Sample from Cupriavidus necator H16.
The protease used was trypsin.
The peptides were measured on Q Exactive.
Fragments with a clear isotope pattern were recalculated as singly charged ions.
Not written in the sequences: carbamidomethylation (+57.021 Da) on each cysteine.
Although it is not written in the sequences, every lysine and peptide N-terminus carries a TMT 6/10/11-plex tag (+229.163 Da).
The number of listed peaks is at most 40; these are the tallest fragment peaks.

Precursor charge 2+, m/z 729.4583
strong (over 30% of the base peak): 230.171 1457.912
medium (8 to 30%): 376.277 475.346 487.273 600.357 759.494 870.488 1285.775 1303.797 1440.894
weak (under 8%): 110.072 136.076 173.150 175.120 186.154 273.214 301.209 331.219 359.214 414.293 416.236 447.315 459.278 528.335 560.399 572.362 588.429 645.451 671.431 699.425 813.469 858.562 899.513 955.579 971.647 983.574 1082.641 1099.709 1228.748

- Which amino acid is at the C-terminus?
  K = lysine.

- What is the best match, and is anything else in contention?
  - EGAIVNGIVK	99%

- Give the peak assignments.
  230.171 cleaved tag; 331.219 a1; 359.214 b1; 376.277 y1; 416.236 b2; 459.278 a3; 475.346 y2; 487.273 b3; 572.362 a4; 588.429 y3; 600.357 b4; 645.451 y4; 671.431 a5; 699.425 b5; 759.494 y5; 813.469 b6; 858.562 y6; 870.488 b7; 955.579 a8; 971.647 y7; 983.574 b8; 1082.641 b9; 1099.709 y9; 1457.912 prec

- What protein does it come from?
  30S ribosomal protein S1 (rpsA, Q0KDH6), residues 196 to 205.

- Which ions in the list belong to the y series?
  y1, y2, y3, y4, y5, y6, y7 and y9.

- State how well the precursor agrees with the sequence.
  Calculated m/z: 729.4582; error: +0.1 ppm.